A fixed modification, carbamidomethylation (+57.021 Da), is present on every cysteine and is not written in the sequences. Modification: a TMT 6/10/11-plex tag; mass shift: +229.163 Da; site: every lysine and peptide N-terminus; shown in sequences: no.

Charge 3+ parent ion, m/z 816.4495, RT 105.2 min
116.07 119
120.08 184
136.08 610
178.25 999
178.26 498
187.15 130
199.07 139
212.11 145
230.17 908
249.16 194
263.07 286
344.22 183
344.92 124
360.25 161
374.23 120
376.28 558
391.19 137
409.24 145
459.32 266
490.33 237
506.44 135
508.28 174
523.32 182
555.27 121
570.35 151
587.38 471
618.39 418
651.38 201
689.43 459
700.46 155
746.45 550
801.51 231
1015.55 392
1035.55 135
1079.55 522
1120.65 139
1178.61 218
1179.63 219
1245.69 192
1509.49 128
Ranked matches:
1) LFQAGAM(+15.99)DVYIQTIQM(+15.99)K	99%
Modified residues: oxidation on M7 and oxidation on M16
Formula: C104[13C]8H181N23[15N]2O31S2
Calculated monoisotopic mass: 2446.3006 Da
Matched intensity: 60%
Bonds covered: 9 of 16
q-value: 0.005
Protein's organism: Desulfitobacterium hafniense
Observed mass: 2446.327 Da
Fragment assignments: 230.17 -> cleaved tag, 136.08 -> Imm-Y, 376.28 -> y1, 746.45 -> b5, 1079.55 -> b8, 587.38 -> y3-64, 689.43 -> b4, 618.39 -> b3, 1015.55 -> b8-64, 459.32 -> y2-64, 490.33 -> b2, 801.51 -> y5-64, 1179.63 -> b9 iso1, 1178.61 -> b9, 651.38 -> y3, 120.08 -> Imm-F, 523.32 -> y2, 700.46 -> y4-64

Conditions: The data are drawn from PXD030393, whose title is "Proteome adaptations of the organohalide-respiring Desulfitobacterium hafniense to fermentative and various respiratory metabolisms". The sample was sourced from Desulfitobacterium hafniense DCB-2. Sample conditions: strain: DCB-2; material: cells; extract: OFF-Gel peptide fraction; fraction: 07. Proteins were cut into peptides with trypsin. Fragmentation: HCD; instrument: Orbitrap Fusion Lumos.